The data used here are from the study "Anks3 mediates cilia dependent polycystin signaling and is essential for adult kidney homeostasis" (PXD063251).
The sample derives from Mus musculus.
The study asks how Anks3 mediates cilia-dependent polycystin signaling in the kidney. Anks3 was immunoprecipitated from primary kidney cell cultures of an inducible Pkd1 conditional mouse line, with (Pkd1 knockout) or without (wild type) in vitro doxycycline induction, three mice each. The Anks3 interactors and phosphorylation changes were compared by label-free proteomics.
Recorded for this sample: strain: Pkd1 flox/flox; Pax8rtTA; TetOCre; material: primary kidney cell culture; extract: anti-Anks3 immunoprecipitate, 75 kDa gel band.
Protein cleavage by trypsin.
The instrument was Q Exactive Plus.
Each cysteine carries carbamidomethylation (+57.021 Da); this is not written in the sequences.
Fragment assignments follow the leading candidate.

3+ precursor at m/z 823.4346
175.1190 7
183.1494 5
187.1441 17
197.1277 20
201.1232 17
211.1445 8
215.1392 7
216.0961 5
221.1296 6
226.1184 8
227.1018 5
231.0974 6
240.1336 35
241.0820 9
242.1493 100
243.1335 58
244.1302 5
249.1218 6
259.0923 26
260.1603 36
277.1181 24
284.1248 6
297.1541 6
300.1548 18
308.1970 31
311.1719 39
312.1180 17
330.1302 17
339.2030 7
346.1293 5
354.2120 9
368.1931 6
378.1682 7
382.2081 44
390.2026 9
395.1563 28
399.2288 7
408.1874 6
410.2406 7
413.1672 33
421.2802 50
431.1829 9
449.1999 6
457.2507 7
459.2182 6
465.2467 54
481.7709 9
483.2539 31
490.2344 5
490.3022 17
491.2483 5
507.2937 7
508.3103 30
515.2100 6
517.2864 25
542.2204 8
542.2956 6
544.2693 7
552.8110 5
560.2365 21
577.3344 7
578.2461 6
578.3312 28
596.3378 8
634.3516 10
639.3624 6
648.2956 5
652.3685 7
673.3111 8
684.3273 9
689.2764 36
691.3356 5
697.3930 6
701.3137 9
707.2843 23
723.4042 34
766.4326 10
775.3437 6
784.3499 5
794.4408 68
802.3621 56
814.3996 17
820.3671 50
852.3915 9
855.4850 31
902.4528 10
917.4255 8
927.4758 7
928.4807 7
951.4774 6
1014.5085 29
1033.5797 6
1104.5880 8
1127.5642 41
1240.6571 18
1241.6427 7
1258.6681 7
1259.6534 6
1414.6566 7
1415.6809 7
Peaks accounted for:
216.0961,internal-SGA
226.1184,internal-AAT-H2O
231.0974,a2
240.1336,internal-AAP
241.0820,b2-H2O
242.1493,y2-H2O
243.1335,y2-NH3
244.1302,internal-AAT
259.0923,b2
260.1603,y2
297.1541,internal-GAAP
308.1970,internal-LPP
311.1719,internal-AAPA
312.1180,b3-H2O
330.1302,b3
378.1682,internal-TFE
382.2081,internal-PAAAA
390.2026,internal-FEL
413.1672,b4-H2O
421.2802,internal-LPPL
431.1829,b4
449.1999,internal-EATF
483.2539,internal-PAAAAT
491.2483,internal-TFEL
508.3103,internal-PPLLS
560.2365,b5-H2O
578.2461,b5
689.2764,b6-H2O
707.2843,b6
802.3621,b7-H2O
820.3671,b7
855.4850,y9
917.4255,b8
1127.5642,b10
1240.6571,b11
Suggested sequence: EEATFELPPLLSSGAAPAAAATLQL
Match probability: 90%
Other candidates: none close
Molecular formula: C111H178N26O37
Error: -1.1 ppm
Bonds covered: 11 of 24